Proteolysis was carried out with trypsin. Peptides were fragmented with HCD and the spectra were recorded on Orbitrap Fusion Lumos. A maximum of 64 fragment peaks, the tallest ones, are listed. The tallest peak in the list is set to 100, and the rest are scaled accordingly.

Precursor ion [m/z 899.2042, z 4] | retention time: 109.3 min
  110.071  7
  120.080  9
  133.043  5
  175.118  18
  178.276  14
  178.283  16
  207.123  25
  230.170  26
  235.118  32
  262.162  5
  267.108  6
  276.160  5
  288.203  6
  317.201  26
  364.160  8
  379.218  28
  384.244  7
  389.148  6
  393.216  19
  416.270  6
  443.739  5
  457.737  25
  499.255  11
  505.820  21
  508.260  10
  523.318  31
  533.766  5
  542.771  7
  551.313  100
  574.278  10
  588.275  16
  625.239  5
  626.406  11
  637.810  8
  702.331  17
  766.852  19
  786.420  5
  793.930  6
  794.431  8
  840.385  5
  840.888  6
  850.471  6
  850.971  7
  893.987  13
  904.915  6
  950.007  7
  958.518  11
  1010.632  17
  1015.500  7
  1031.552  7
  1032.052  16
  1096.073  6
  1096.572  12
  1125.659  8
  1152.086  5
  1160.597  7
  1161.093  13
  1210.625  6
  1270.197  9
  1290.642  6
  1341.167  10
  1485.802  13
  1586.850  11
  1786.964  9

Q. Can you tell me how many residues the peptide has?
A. Its length is 26 residues.

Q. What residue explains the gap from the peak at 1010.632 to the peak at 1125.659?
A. Measured gap 115.027 versus residue mass 115.027: a match to aspartate (D).

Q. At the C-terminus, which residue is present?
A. Arginine, written R.

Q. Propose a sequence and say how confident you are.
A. (+229.16)-SPHPHETC(+57.02)VEEFQSLTSC(+57.02)LDFK(+229.16)AFLR [99%]

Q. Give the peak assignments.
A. 110.071 immonium H, 120.080 immonium F, 133.043 immonium C(cam), 175.118 y1, 207.123 int(PH-CO), 230.170 tag ion, 235.118 int(PH), 267.108 int(HE), 276.160 b3++, 288.203 y2, 317.201 b1, 364.160 int(PHE), 389.148 int(C(+57.02)VE), 393.216 b5++, 457.737 b6++, 499.255 b7-H2O++, 505.820 y6++, 508.260 b7++, 523.318 a3, 551.313 b3, 588.275 b8++, 625.239 int(PHETC(+57.02)), 637.810 b9++, 702.331 b10++, 766.852 b11++, 793.930 y11++, 794.431 y11++ 13C, 840.385 b12++, 840.888 b12++ 13C, 850.471 y12++, 850.971 y12++ 13C, 893.987 y13++, 1010.632 y6, 1031.552 y15++, 1032.052 y15++ 13C, 1096.073 y16++, 1096.572 y16++ 13C, 1125.659 y7, 1152.086 y17-NH3++, 1160.597 y17++, 1161.093 y17++ 13C, 1485.802 y10, 1586.850 y11, 1786.964 y13